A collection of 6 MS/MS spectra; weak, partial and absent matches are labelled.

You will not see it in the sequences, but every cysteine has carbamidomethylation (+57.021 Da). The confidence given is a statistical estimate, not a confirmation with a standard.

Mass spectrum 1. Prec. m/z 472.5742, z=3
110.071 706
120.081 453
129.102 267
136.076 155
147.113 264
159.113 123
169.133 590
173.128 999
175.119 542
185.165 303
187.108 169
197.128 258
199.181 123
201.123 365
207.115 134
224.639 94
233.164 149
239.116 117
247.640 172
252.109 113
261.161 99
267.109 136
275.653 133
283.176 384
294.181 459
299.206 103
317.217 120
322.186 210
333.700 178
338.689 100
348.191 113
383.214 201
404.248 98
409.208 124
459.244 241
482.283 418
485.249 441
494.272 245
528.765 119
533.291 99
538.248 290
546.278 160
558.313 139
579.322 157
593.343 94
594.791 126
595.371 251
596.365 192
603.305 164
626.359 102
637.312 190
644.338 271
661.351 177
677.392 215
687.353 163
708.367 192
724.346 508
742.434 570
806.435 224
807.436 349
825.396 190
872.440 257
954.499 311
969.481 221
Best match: PVYSPGQEVHFR
ID confidence: 0.99
Fragment ions: 110.071: immonium H, 120.081: immonium F, 136.076: immonium Y, 169.133: a2, 175.119: y1, 197.128: b2, 322.186: y2, 459.244: y3, 485.249: y8++, 528.765: y9++, 558.313: y4, 687.353: y5, 872.440: y7, 969.481: y8

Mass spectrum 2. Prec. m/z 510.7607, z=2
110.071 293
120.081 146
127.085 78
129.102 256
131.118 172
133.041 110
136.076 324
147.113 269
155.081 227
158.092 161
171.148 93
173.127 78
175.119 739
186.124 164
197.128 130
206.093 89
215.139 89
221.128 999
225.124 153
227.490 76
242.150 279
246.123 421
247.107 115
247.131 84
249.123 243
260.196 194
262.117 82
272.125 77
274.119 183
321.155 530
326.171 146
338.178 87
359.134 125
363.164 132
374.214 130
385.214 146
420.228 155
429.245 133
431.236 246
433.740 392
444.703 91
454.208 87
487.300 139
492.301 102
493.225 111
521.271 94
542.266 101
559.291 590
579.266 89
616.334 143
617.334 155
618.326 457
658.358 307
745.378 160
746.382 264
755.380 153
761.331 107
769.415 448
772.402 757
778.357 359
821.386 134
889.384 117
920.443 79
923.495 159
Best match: TFNVQAANR
ID confidence: 0.99
Fragment ions: 120.081: immonium F, 158.092: y1-NH3, 175.119: y1, 221.128: a2, 249.123: b2, 363.164: b3, 431.236: y4, 542.266: y5-NH3, 559.291: y5, 658.358: y6, 755.380: y7-NH3, 772.402: y7

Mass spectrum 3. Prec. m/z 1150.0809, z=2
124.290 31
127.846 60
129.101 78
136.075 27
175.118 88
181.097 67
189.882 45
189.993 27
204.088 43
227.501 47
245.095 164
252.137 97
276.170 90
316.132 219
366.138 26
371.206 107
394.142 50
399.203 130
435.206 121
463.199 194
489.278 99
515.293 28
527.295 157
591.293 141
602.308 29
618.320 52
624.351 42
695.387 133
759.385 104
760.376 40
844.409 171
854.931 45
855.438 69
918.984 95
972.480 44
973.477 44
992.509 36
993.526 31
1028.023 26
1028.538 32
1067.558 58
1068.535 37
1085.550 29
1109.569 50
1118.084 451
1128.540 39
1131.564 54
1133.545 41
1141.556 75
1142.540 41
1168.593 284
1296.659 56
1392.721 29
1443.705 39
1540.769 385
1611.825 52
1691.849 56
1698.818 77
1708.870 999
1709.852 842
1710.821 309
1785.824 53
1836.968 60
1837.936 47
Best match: PM[+15.9949]AFKPAPFQPVQPEESQVR
ID confidence: 0.60
Next best: P[+15.9949]MAFKPAPFQPVQPEESQVR (confidence 0.35)
Fragment ions (best match): 175.118: y1, 181.097: b2-CH4SO, 245.095: b2, 276.170: int(FK), 316.132: b3, 399.203: b4-CH4SO, 435.206: a4, 463.199: b4, 489.278: y4, 527.295: b5-CH4SO, 591.293: b5, 618.320: y5, 624.351: b6-CH4SO, 695.387: b7-CH4SO, 759.385: b7, 844.409: y7, 854.931: y15++, 855.438: y15++ isotope, 918.984: y16++, 972.480: y8, 973.477: y8 isotope, 992.509: y17++, 1028.023: y18++, 1067.558: b10-CH4SO, 1118.084: p-CH4SO++, 1131.564: b10, 1141.556: p-NH3++, 1168.593: y10, 1296.659: y11, 1443.705: y12, 1540.769: y13, 1611.825: y14, 1691.849: y15-NH3, 1708.870: y15, 1836.968: y16

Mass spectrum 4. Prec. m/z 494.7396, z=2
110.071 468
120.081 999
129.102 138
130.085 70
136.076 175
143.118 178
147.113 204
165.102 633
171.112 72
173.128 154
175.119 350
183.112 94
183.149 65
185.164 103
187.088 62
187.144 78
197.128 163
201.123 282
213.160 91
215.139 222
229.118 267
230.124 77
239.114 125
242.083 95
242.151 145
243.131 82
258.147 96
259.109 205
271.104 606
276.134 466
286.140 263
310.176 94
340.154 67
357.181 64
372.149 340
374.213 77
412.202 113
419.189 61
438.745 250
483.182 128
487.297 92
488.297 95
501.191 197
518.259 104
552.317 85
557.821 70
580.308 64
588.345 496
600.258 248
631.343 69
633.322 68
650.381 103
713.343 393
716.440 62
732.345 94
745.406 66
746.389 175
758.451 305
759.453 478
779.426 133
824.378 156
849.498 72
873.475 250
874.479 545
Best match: FQLVETHD
ID confidence: 0.99
Fragment ions: 110.071: immonium H, 120.081: immonium F, 259.109: b2-NH3, 271.104: y2, 276.134: b2, 357.181: y6++, 372.149: y3, 412.202: y7-H2O++, 483.182: y4-H2O, 501.191: y4, 600.258: y5, 713.343: y6, 824.378: y7-NH3

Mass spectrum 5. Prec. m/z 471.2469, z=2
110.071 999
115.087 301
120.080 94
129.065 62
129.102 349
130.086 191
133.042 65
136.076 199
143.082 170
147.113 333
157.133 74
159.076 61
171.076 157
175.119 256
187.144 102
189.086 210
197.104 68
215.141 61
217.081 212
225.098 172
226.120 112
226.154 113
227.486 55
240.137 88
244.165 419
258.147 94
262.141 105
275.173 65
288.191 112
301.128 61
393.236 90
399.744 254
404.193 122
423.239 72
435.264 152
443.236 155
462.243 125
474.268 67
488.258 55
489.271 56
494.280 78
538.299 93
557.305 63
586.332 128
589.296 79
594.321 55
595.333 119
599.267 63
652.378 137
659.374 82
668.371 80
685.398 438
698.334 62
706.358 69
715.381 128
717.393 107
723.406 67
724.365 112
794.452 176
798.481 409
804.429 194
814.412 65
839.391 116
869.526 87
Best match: HSSLLCPK
ID confidence: 0.98
Fragment ions: 110.071: immonium H, 129.102: y1-H2O, 130.086: y1-NH3, 133.042: immonium C(cam), 147.113: y1, 197.104: a2, 225.098: b2, 226.154: y2-H2O, 244.165: y2, 404.193: y3, 462.243: p-H2O++, 538.299: b5, 698.334: b6, 717.393: y6, 804.429: y7

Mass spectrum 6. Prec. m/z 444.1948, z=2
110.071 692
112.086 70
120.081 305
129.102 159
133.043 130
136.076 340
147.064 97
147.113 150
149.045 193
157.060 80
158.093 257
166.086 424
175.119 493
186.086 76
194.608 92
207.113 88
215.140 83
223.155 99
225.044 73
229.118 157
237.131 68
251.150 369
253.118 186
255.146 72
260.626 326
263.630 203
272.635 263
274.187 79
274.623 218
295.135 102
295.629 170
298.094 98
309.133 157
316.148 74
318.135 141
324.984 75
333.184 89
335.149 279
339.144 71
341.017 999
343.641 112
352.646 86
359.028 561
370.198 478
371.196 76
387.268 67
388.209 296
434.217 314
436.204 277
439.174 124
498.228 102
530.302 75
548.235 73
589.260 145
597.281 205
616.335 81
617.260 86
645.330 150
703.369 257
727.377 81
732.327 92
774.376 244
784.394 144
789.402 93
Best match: HLHCSSF
ID confidence: 0.95
Fragment ions: 110.071: immonium H, 120.081: immonium F, 133.043: immonium C(cam), 166.086: y1, 223.155: a2, 251.150: b2, 253.118: y2, 274.623: b4++, 309.133: b5-H2O++, 352.646: b6-H2O++, 370.198: b3-H2O, 388.209: b3, 548.235: b4, 617.260: b5-H2O

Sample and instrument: The biological material was derived from Bos taurus. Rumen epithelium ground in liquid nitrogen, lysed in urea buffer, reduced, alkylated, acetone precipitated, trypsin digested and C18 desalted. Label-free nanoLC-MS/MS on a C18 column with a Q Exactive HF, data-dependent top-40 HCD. Recorded for this sample: strain: Holstein; material: rumen epithelium. The digest was prepared with trypsin. Fragmentation by HCD; spectra measured on Q Exactive HF.